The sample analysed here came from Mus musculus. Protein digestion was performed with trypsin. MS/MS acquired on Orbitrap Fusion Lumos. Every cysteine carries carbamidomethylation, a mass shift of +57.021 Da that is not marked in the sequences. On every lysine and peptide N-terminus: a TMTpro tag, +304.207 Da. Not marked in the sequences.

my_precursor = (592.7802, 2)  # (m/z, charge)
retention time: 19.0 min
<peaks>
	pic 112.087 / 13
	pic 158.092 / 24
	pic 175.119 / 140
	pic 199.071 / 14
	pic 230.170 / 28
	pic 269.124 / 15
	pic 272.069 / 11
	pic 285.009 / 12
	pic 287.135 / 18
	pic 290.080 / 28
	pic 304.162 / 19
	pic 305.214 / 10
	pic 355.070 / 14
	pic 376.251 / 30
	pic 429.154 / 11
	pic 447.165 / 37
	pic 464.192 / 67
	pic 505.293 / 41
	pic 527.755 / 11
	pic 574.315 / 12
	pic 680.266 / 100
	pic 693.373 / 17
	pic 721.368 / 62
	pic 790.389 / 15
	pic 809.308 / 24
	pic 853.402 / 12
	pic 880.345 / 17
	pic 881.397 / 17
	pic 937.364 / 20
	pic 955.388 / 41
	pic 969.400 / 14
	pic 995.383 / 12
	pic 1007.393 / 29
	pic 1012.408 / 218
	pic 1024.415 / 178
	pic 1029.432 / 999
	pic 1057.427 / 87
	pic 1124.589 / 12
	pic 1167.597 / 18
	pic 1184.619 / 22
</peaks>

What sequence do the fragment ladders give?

The 2+ precursor at m/z 592.7802 corresponds to a neutral mass of 1183.546 Da.

The y series goes from the C-terminus, and its starting value is water plus a proton (19.018):
y1 175.119: +156.101 = R
y2 304.162: +129.043 = E
y3 464.192: +160.030 = C(+57.02)
y5 680.266: +216.074 = a mass that would fit D + T, or E + S
y6 809.308: +129.042 = E
From: last y ion; to: whole peptide (MH+); difference: 375.25 = A with the terminal +304.21

The b-ion series, read from the N-terminus, with a start of 1.007 (one proton):
b1 376.251: +375.244 = A with the terminal +304.21
b2 505.293: +129.042 = E
b4 721.368: +216.075 = a mass that would fit D + T, or E + S
b5 881.397: +160.029 = C(+57.02)
Interval from the last b ion to the full peptide (MH+ less H2O): 285.15 = a mass that would fit E + R, or V + W

These singly charged ions give only part of the sequence: AE<216.075>CER.

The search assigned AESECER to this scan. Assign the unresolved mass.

216.075: SE, 216.075 by calculation
Total: 1183.546 Da calculated, 1183.546 Da from the precursor.

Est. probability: 99%
Assignments: 112.087: Imm-R-NH3, 158.092: y1-NH3, 175.119: y1, 287.135: y2-NH3, 304.162: y2, 305.214: whole tag, 376.251: b1, 447.165: y3-NH3, 464.192: y3, 505.293: b2, 574.315: b3-H2O, 680.266: y5, 693.373: a4, 721.368: b4, 809.308: y6, 853.402: a5, 881.397: b5